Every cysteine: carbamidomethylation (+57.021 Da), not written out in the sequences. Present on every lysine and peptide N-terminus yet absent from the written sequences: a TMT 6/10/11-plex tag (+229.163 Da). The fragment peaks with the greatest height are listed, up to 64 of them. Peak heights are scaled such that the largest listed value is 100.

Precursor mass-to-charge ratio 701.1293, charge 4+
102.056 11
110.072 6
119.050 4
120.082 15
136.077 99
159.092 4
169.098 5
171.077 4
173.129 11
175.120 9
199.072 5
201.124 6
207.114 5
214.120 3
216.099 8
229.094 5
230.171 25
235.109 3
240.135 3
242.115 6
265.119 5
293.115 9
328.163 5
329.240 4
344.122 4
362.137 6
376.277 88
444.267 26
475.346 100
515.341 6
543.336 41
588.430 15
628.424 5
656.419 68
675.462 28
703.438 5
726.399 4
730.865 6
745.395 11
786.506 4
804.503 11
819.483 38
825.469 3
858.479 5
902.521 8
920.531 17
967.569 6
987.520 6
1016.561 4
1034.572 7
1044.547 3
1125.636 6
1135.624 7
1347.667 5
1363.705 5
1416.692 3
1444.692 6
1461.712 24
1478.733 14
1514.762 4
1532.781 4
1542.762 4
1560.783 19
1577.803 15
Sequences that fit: {"VDVIYTNTDNNVVSAYESLVK": "99%"}
Mods: only the fixed ones; Calculated monoisotopic mass: 2800.4900 Da; Precursor mass error: -0.7 ppm; Backbone bonds with an ion: 17 of 20; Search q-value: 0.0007; Neutral mass: 2800.488 Da; Stretches of unproven order: D9-N11, S14-A15
Ions assigned: 376.277 y1; 475.346 y2; 588.430 y3; 675.462 y4; 804.503 y5; 967.569 y6; 1125.636 y8; 329.240 b1; 444.267 b2; 543.336 b3; 656.419 b4; 819.483 b5; 920.531 b6; 1034.572 b7; 1135.624 b8; 1478.733 b11; 1577.803 b12; 902.521 b6-H2O; 1016.561 b7-H2O; 1347.667 b10-NH3; 1461.712 b11-NH3; 1560.783 b12-NH3; 515.341 a3; 628.424 a4; 173.129 SL-CO internal; 201.124 SL internal; 207.114 AY-CO internal; 214.120 NV internal; 216.099 TN internal; 229.094 NN internal; 235.109 AY internal; 265.119 YT internal; 293.115 YE internal; 328.163 NNV internal; 344.122 DNN internal; 102.056 E immonium; 136.077 Y immonium; 230.171 cleaved tag

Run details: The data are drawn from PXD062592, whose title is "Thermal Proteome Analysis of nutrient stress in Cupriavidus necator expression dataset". The sample comes from Cupriavidus necator H16. Experimental condition: strain: H16; material: cells. Proteins were proteolysed with trypsin. The mass spectrometer used for acquisition was Q Exactive. Note that fragments of known charge are reported as if singly charged.